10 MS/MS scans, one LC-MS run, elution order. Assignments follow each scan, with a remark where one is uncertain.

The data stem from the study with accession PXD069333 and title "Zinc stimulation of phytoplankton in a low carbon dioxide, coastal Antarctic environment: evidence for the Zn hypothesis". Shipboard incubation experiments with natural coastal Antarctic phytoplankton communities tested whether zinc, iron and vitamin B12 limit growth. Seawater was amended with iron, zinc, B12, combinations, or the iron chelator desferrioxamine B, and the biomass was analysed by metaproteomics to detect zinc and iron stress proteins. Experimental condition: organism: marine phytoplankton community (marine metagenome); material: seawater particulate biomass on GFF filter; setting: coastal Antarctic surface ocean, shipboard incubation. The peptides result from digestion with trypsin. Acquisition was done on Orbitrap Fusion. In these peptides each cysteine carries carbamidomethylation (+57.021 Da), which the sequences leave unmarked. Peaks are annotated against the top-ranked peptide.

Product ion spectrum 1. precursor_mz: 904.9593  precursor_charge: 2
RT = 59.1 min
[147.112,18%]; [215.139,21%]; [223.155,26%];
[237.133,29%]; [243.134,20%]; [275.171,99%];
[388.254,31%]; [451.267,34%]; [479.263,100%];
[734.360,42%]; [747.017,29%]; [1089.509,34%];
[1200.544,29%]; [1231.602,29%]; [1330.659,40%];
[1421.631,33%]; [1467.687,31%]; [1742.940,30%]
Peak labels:
mz,ion
147.11,y1+
275.17,y3+
388.25,y4+
1089.51,y11+
1330.66,y13+
1467.69,y14+
734.36,y14++
243.13,b2+
479.26,b4+
1200.54,y12-NH3+
215.14,a2+
451.27,a4+
237.13,int VH
Interpretation: EIVHIQGGQCGNQIGAK [probable]
Formula: C75H125N25O25S; Explained intensity: 78%; Residues whose order the peaks leave open: E1-I2, I5-Q6, G7-Q13, G15-A16

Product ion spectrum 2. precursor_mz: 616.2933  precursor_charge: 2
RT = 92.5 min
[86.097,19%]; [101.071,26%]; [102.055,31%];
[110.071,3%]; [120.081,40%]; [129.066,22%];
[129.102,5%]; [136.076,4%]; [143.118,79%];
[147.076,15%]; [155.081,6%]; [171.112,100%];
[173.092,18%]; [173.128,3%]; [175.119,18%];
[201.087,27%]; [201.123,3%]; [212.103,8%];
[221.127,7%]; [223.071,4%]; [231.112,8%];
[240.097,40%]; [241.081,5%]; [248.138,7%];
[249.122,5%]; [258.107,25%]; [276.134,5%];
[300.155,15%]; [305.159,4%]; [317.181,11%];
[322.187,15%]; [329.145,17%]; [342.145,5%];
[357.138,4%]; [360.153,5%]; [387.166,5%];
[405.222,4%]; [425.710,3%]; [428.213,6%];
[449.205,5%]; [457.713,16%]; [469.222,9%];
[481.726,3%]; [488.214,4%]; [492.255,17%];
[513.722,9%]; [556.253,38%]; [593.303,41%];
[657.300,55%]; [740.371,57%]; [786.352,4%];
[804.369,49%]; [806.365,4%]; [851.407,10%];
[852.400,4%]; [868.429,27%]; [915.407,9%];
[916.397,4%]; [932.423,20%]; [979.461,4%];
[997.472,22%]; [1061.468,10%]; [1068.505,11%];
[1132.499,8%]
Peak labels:
mz,ion
175.12,y1+
322.19,y2+
556.25,y4+
657.30,y5+
804.37,y6+
932.42,y7+
1061.47,y8+
1132.50,y9+
171.11,b2+
300.16,b3+
428.21,b4+
305.16,y2-NH3+
786.35,y6-H2O+
915.41,y7-NH3+
457.71,y7-H2O++
143.12,a2+
155.08,int TA-H2O
173.09,int TA
201.09,int AE
221.13,int FT-CO
231.11,int FT-H2O
240.10,int EQ-H2O
248.14,int QF-CO
249.12,int FT
258.11,int EQ
276.13,int QF
329.15,int AEQ
101.07,immonium Q
102.06,immonium E
120.08,immonium F
Interpretation: VAEQFTAM(+31.99)FR [probable]
Formula: C54H82N14O17S; Explained intensity: 66%; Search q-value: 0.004; Residues whose order the peaks leave open: A7-M8

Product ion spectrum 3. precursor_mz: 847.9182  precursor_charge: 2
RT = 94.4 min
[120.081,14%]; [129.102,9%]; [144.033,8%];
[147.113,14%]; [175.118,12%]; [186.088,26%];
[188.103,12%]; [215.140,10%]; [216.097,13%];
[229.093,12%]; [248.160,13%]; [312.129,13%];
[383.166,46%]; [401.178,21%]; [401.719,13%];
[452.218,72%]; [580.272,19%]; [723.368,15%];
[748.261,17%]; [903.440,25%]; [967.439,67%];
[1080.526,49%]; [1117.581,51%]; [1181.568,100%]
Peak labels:
mz,ion
147.11,y1+
248.16,y2+
452.22,y4+
967.44,y9+
1080.53,y10+
1181.57,y11+
186.09,b2+
401.18,b4+
129.10,y1-H2O+
903.44,y9-CH4SO+
1117.58,y11-CH4SO+
383.17,b4-H2O+
188.10,int NT-CO
215.14,int TL
216.10,int NT
229.09,int NN
Interpretation: ANNTLTIED(+14.02)SGIGM(+15.99)TK [unlikely]; alternatively ANNTLTIE(+14.02)DSGIGM(+15.99)TK [unlikely]

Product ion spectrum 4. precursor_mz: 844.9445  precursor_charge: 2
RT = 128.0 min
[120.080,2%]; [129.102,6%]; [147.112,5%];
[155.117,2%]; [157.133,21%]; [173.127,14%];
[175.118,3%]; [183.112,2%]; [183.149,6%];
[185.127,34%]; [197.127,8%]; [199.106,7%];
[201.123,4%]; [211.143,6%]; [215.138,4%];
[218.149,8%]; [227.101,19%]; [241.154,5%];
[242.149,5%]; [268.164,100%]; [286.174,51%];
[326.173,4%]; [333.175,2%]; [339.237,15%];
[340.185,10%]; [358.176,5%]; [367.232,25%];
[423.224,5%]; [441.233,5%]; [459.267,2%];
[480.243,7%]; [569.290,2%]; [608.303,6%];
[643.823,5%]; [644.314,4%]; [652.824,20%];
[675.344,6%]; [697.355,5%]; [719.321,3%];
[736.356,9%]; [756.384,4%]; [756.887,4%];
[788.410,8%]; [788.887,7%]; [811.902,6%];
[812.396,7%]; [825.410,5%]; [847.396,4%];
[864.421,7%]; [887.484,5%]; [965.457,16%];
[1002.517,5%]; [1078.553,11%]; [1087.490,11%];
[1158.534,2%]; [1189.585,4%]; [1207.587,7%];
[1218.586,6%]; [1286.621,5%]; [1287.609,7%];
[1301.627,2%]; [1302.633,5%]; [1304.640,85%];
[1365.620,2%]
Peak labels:
mz,ion
147.11,y1+
218.15,y2+
736.36,y6+
864.42,y7+
965.46,y8+
1078.55,y9+
1207.59,y10+
1304.64,y11+
652.82,y11++
185.13,b2+
286.17,b3+
129.10,y1-H2O+
201.12,y2-NH3+
719.32,y6-NH3+
847.40,y7-NH3+
1189.59,y10-H2O+
1286.62,y11-H2O+
1287.61,y11-NH3+
643.82,y11-H2O++
644.31,y11-NH3++
268.16,b3-H2O+
367.23,b4-H2O+
157.13,a2+
215.14,int LT
326.17,int VPE
358.18,int TQQ
697.36,int PELTQQ
Interpretation: ALTVPELTQQM(+15.99)WGAK [likely]

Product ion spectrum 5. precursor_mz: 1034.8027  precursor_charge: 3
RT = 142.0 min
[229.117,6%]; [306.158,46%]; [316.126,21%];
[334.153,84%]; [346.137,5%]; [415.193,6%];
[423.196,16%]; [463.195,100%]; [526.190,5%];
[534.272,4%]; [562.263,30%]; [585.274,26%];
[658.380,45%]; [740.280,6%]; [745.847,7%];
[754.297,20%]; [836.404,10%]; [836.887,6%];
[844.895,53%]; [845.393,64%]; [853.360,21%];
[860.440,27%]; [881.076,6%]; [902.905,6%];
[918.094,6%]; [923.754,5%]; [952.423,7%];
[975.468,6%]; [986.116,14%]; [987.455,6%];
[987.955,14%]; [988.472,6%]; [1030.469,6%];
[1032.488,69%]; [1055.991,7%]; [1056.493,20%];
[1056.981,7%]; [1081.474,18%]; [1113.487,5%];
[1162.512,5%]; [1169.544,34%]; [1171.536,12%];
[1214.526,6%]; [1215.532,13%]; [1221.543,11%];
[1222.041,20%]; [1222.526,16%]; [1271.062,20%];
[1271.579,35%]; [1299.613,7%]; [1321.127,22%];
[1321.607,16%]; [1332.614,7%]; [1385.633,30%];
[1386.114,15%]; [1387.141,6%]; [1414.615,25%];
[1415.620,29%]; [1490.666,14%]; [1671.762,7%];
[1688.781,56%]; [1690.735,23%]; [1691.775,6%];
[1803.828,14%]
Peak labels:
mz,ion
658.38,y5+
860.44,y7+
975.47,y8+
1032.49,y9+
1169.54,y10+
585.27,y10++
1332.61,y11+
1490.67,y13+
745.85,y13++
1688.78,y15+
844.90,y15++
1803.83,y16+
987.46,y18++
1055.99,y19++
1221.54,y22++
1271.06,y23++
923.75,y25+++
334.15,b2+
463.20,b3+
562.26,b4+
1299.61,b11+
1414.62,b12+
1671.76,y15-NH3+
845.39,b7-H2O+
306.16,a2+
534.27,a4+
229.12,int EV
316.13,int WE
415.19,int WEV
423.20,int HGID
987.96,y18++ isotope
1222.04,y22++ isotope
1415.62,b12+ isotope
Interpretation: FWEVVSDEHGIDPTGTYHGDSDLQLER [likely]

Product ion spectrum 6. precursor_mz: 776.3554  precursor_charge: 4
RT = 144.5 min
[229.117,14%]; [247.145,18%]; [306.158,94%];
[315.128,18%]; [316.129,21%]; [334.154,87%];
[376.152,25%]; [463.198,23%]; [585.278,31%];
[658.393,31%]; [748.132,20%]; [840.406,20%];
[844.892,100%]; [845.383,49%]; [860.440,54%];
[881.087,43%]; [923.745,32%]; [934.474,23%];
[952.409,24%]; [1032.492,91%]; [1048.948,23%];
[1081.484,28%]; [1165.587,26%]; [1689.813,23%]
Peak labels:
mz,ion
658.39,y5+
860.44,y7+
1032.49,y9+
585.28,y10++
844.89,y15++
923.75,y25+++
334.15,b2+
463.20,b3+
845.38,b7-H2O+
306.16,a2+
229.12,int EV
316.13,int WE
Interpretation: FWEVVSDEHGIDPTGTYHGDSDLQLER [possible]; alternatively FWEVISDEHGVDPTGTYHGDSDLQLER [possible]

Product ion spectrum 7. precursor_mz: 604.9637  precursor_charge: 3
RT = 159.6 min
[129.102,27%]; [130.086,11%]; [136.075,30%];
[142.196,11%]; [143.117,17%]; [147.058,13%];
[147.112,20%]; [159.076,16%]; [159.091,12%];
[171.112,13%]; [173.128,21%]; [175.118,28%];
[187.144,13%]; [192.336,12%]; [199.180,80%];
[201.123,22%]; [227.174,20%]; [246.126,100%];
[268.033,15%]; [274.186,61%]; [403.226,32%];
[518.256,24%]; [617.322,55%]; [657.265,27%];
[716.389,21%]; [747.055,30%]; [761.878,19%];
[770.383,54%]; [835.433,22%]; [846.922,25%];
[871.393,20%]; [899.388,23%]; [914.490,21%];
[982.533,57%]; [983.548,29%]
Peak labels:
mz,ion
175.12,y1+
274.19,y2+
403.23,y3+
518.26,y4+
617.32,y5+
716.39,y6+
914.49,y8+
770.38,y13++
657.27,b5+
899.39,b7+
246.13,a2+
871.39,a7+
173.13,int TV-CO
201.12,int TV
Interpretation: CLFVDLEPTVVDEVR, carrying a sodium ion in place of a proton (+21.982 Da) at an undetermined site [probable]

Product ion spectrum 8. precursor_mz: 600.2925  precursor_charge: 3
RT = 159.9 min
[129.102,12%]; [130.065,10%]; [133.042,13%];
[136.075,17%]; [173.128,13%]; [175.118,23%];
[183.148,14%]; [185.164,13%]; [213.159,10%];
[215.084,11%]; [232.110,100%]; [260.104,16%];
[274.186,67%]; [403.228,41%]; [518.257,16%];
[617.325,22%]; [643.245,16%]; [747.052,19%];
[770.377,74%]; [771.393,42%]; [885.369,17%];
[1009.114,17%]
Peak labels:
mz,ion
175.12,y1+
274.19,y2+
403.23,y3+
518.26,y4+
617.33,y5+
770.38,y13++
260.10,b2+
643.25,b5+
885.37,b7+
133.04,a1+
232.11,a2+
Interpretation: CVFVDLEPTVVDEVR plus a sodium ion in place of a proton (+21.982 Da), site not determined [probable]

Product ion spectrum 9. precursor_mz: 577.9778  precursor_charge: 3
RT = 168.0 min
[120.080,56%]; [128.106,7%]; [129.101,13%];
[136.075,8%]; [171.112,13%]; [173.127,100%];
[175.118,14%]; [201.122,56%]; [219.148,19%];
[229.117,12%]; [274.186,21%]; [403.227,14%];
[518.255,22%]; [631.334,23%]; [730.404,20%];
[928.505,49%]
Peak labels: none
Interpretation: no reliable match

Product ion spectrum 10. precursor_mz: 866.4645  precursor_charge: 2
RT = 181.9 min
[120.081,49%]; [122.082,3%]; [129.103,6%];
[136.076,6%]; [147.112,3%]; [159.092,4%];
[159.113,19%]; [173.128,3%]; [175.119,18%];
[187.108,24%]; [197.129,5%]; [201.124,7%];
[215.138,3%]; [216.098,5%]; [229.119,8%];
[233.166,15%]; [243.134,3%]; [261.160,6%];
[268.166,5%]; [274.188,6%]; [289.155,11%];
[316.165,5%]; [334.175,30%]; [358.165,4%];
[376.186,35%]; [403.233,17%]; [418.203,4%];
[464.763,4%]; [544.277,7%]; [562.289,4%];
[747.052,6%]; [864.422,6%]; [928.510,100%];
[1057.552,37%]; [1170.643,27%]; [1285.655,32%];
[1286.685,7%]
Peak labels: none
Interpretation: none found